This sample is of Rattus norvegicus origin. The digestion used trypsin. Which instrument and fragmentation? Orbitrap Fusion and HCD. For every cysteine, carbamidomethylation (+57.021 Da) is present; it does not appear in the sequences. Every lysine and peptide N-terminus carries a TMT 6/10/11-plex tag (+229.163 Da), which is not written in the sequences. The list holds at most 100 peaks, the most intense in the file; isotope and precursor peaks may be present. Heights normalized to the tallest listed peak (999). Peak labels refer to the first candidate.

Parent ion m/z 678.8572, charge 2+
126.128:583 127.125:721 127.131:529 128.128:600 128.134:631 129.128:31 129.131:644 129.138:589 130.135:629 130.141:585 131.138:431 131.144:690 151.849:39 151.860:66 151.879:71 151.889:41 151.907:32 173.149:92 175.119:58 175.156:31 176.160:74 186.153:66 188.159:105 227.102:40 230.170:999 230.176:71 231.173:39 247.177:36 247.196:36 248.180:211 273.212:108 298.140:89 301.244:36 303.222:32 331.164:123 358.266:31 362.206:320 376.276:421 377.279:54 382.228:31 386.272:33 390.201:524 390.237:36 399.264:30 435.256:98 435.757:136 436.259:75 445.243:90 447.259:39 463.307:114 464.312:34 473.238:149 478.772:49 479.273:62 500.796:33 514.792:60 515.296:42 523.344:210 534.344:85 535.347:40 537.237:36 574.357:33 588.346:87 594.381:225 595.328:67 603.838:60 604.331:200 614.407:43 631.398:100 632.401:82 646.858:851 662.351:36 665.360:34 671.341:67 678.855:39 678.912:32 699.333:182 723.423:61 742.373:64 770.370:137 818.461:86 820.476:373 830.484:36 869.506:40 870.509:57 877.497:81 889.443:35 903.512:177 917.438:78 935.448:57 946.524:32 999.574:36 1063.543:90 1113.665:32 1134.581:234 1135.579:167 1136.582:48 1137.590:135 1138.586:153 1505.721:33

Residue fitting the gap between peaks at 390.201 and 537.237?
The residue mass of methionine (M) with oxidation is 147.035, which matches the gap of 147.036.

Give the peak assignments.
376.28 = y1 | 523.34 = y2 | 594.38 = y3 | 723.42 = y4 | 820.48 = y5 | 390.20 = b1 | 537.24 = b2 | 358.27 = y1-H2O | 903.51 = y6-CH4SO | 473.24 = b2-CH4SO | 699.33 = b4-CH4SO | 770.37 = b5-CH4SO | 917.44 = b6-CH4SO | 362.21 = a1 | 646.86 = precursor-CH4SO(2+) | 678.86 = precursor(2+) | 298.14 = internal PEA | 230.17 = cleaved tag | 126.13 = reporter | 127.13 = reporter | 127.13 = reporter | 128.13 = reporter | 128.13 = reporter | 129.13 = reporter | 129.13 = reporter | 129.14 = reporter | 130.14 = reporter | 130.14 = reporter | 131.14 = reporter | 131.14 = reporter | 231.17 = cleaved tag 13C | 377.28 = y1 13C

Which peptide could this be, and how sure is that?
- CM[Oxidation]PEAFK, very high

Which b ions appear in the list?
b1 and b2.